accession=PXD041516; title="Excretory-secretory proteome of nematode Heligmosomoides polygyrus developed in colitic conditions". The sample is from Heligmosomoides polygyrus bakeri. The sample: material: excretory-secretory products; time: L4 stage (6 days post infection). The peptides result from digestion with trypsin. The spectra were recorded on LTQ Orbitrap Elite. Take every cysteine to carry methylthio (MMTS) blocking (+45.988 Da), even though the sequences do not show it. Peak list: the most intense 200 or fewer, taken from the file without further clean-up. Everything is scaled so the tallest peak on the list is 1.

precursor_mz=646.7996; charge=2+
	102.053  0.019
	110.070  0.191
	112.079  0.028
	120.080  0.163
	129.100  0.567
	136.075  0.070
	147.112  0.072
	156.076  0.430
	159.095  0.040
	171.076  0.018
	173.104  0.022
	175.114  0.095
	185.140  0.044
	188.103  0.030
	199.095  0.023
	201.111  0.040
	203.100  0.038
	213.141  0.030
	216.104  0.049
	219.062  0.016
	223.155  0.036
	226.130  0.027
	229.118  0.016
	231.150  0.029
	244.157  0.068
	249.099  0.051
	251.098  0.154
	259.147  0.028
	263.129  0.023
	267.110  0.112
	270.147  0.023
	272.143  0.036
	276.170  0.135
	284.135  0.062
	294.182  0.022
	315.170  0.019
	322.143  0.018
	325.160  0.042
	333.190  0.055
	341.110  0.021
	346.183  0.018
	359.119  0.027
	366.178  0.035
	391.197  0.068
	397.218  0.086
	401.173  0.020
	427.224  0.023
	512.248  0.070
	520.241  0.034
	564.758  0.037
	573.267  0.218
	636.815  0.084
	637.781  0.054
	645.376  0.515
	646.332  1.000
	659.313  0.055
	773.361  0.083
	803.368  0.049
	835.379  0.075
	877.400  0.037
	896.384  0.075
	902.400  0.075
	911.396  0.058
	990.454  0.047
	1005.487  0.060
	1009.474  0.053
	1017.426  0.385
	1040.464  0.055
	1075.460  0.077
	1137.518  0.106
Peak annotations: y_1 +H (156.076), y_2 +Q (284.135), y_3 +L (397.218), y_4 +D (512.248), y_5 +F (659.313), y_6 +N (773.361), y_7 +E (902.400), y_8 +D (1017.426), y_9++ +K (573.267), b_2 +FK (276.170), b_3 +D (391.197), b_4 +E (520.241), b_7 +NFD (896.384), b_8 +L (1009.474), b_9 +Q (1137.518), y_2-NH3 (267.110), y_9-NH3++ (564.758), b_2-NH3 (259.147), int(DL) (229.118), int(DEN-H2O) (341.110), int(DEN) (359.119), imm. H (110.070), imm. F (120.080)
Likeliest peptide: FKDENFDLQH (confident)
Calculated monoisotopic mass: 1291.5833 Da
Intensity explained: 39%
Backbone bonds with an ion: 9 of 9
Source protein: Peptidyl-prolyl cis-trans isomerase (HPBE_LOCUS18682, A0A183G9Q2)
Organism: Heligmosomoides polygyrus
Neutral mass: 1291.585 Da
Residues the ladder does not order: none